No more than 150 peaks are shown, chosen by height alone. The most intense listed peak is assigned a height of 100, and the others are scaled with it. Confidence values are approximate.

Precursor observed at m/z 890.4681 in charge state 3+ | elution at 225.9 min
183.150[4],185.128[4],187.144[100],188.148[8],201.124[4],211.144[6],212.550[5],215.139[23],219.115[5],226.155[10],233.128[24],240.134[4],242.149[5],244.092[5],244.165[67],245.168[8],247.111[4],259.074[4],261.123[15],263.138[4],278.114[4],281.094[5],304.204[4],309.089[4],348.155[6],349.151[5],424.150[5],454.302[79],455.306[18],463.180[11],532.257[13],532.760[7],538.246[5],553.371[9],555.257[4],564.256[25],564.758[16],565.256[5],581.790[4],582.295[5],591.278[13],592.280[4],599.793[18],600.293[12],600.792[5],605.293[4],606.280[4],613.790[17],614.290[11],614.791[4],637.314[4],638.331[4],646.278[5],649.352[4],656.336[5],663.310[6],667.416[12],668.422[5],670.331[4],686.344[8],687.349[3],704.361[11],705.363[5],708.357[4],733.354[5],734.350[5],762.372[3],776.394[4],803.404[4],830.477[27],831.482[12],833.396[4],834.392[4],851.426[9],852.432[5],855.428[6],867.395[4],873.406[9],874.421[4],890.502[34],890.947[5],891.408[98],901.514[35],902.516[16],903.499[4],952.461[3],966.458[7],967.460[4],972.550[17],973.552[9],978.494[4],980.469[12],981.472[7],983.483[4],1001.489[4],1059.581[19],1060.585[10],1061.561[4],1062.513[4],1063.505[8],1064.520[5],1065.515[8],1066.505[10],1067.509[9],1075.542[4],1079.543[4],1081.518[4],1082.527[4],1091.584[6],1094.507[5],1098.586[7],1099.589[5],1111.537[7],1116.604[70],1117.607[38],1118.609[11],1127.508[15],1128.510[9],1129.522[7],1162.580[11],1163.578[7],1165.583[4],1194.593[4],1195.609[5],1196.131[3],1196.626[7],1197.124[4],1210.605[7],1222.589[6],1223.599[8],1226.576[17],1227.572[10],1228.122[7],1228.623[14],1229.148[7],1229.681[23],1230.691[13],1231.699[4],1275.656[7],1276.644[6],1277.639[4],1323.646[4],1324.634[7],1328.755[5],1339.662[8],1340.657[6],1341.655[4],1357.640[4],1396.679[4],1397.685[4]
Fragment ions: y2 +PK = 244.165; y4 +PL = 454.302; y5 +V = 553.371; y6 +N = 667.416; y7 +Y = 830.477; y8 +A = 901.514; y9 +A = 972.550; y10 +S = 1059.581; y11 +G = 1116.604; y12 +L = 1229.681; y13 +V = 1328.755; y22++ = 1228.122; b2 +TI = 215.139; b10 = 1194.593; y2-H2O = 226.155; y11-H2O = 1098.586; y22-CH4SO++ = 1196.131; y23-H2O++ = 1275.656; b11-CH4SO = 1277.639; a2 = 187.144; internal IP-CO = 183.150; internal IP = 211.144; internal M[+15.9949]V-CO = 219.115; internal PY-CO = 233.128; internal M[+15.9949]V = 247.111; internal PY = 261.123; internal YN = 278.114; internal PYS = 348.155; internal AYN = 349.151; internal FEM[+15.9949] = 424.150; internal PYSD = 463.180; internal PYSDK = 591.278; internal PYSDKL = 704.361; a2 iso1 = 188.148; y2 iso1 = 245.168; y4 iso1 = 455.306; internal PYSDK iso1 = 592.280; y6 iso1 = 668.422; internal PYSDKL iso1 = 705.363; y7 iso1 = 831.482; y8 iso1 = 902.516; y9 iso1 = 973.552; y10 iso1 = 1060.585; y11-H2O iso1 = 1099.589; y11 iso1 = 1117.607; y11 iso2 = 1118.609; y22-CH4SO++ iso1 = 1196.626; y22-CH4SO++ iso2 = 1197.124; y22++ iso1 = 1228.623; y12 iso1 = 1230.691; y12 iso2 = 1231.699
Sequences that fit:
1) TIPYSDKLFEM[+15.9949]VLGSAAYNVPLPK (confidence 99%)
Molecular formula: C124H193N27O36S; Monoisotopic mass: 2668.3822 Da; Precursor error: +0.1 ppm; Bond coverage: 13 of 23; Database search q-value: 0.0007; Neutral mass: 2668.382 Da

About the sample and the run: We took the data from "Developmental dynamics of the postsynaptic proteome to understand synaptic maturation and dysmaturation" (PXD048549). Species in the dataset: Callithrix jacchus and Mus musculus. The study tracks how the protein composition of the postsynaptic density changes during brain development in mice (2 to 12 weeks) and common marmosets (0 to 24 months) using label-free proteomics of purified postsynaptic density fractions. This dataset holds a single marmoset brain run, so it supports no within-dataset comparison. The sample: health: normal; time: adult; extract: postsynaptic density fraction. Protease used: trypsin. Tandem mass spectra were obtained on Q Exactive HF-X by means of HCD fragmentation.